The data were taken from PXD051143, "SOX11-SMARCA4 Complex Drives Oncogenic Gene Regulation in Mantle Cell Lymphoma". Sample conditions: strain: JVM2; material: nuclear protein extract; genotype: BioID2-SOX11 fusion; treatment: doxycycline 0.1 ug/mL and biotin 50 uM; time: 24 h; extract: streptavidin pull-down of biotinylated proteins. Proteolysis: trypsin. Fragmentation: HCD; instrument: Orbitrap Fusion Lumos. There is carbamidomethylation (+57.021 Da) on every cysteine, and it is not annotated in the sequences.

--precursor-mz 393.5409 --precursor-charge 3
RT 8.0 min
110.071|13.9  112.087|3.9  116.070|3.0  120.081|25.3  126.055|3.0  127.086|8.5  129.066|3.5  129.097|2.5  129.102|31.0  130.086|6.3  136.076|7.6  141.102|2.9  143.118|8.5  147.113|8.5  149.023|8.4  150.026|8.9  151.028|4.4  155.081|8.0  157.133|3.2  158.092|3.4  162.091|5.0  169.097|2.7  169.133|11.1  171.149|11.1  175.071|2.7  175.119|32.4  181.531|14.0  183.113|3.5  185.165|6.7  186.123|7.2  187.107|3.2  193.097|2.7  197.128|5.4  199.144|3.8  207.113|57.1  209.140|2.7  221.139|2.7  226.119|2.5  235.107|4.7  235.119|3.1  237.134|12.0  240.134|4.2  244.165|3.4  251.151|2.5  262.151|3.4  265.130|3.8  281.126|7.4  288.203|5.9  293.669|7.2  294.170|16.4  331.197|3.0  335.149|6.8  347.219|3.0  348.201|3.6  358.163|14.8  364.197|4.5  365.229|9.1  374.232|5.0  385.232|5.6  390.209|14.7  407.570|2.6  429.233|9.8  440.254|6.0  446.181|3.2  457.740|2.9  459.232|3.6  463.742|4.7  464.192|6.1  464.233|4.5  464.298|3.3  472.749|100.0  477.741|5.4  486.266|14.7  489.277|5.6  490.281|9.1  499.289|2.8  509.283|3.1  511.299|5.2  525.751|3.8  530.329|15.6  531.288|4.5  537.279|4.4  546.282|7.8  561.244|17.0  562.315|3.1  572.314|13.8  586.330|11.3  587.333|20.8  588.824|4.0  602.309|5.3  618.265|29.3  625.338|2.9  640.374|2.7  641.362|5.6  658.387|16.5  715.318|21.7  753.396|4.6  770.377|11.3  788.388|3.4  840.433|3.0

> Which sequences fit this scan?
KVHVPGPECR [confident, 99%]

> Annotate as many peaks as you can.
y1 at 175.119 | y2 at 335.149 | y3 at 464.192 | y4 at 561.244 | y4++ at 281.126 | y5 at 618.265 | y6 at 715.318 | y6++ at 358.163 | b3 at 365.229 | b4 at 464.298 | y1-NH3 at 158.092 | y3-H2O at 446.181 | b3-H2O at 347.219 | b3-NH3 at 348.201 | imm. H at 110.071 | imm. R-NH3 at 112.087